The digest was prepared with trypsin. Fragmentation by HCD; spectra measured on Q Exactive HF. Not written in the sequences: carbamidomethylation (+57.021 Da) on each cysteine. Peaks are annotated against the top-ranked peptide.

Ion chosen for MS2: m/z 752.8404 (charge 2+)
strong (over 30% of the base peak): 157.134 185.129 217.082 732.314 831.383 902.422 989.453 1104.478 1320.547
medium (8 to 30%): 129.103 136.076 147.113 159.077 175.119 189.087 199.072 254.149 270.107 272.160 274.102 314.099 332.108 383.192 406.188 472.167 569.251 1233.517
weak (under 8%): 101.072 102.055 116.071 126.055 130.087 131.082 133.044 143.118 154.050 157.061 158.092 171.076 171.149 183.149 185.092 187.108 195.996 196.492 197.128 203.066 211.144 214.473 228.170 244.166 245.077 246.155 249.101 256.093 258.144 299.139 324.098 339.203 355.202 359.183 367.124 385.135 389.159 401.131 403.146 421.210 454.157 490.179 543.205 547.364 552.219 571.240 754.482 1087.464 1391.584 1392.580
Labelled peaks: 175.119 = y1, 246.155 = y2, 406.188 = y3, 569.251 = y4, 732.314 = y5, 831.383 = y6, 902.422 = y7, 989.453 = y8, 1104.478 = y9, 1233.517 = y10, 1320.547 = y11, 1391.584 = y12, 185.129 = b2, 272.160 = b3, 158.092 = y1-NH3, 389.159 = y3-NH3, 552.219 = y4-NH3, 1087.464 = y9-NH3, 254.149 = b3-H2O, 383.192 = b4-H2O, 157.134 = a2, 244.166 = a3, 131.082 = int(AS-CO), 159.077 = int(AS), 189.087 = int(SE-CO), 199.072 = int(SE-H2O), 203.066 = int(DS), 217.082 = int(SE), 245.077 = int(ED), 256.093 = int(DSA-H2O), 258.144 = int(SAV), 274.102 = int(DSA), 314.099 = int(SED-H2O), 332.108 = int(SED), 403.146 = int(ASED), 421.210 = int(SAVY), 102.055 = imm(E), 133.044 = imm(C(cam)), 136.076 = imm(Y), 1392.580 = y12 13C
Peptide matches:
1) LASEDSAVYYCAR | almost certain
Elemental formula: C64H97N17O23S | Calculated mass: 1503.6664 Da | Mass error: -0.1 ppm | Backbone bonds with an ion: 12 of 12 | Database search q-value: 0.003 | Measured neutral mass: 1503.666 Da | Termini: one end was not made by the enzyme